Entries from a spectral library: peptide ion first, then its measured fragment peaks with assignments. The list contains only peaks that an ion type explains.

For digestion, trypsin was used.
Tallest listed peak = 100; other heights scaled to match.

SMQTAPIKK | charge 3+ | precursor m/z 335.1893
147.112 (10) [y_1]
219.079 (49) [b_2]
243.173 (14) [y_4(2+)]
260.106 (12) [MQ internal]
275.212 (15) [y_2]
347.145 (11) [b_3]
430.173 (25) [b_4-H2O]
448.190 (18) [b_4]
485.346 (100) [y_4]
556.387 (24) [y_5]
657.433 (26) [y_6]
767.475 (95) [y_7-H2O]
768.457 (76) [y_7-NH3]
785.492 (79) [y_7]
Match probability: 99%

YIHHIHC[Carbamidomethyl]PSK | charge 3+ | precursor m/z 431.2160
86.098 (17) [imm L/I]
110.074 (31) [imm H]
129.102 (22) [y_1-H2O]
136.074 (35) [imm Y]
249.160 (87) [a_2]
277.152 (21) [b_2]
331.200 (38) [y_3]
414.214 (19) [b_3]
551.275 (17) [b_4]
564.783 (22) [y_9(2+)]
628.288 (24) [y_5]
878.429 (37) [y_7]
997.481 (22) [y_8-H2O]
1015.484 (100) [y_8]
Match probability: 99%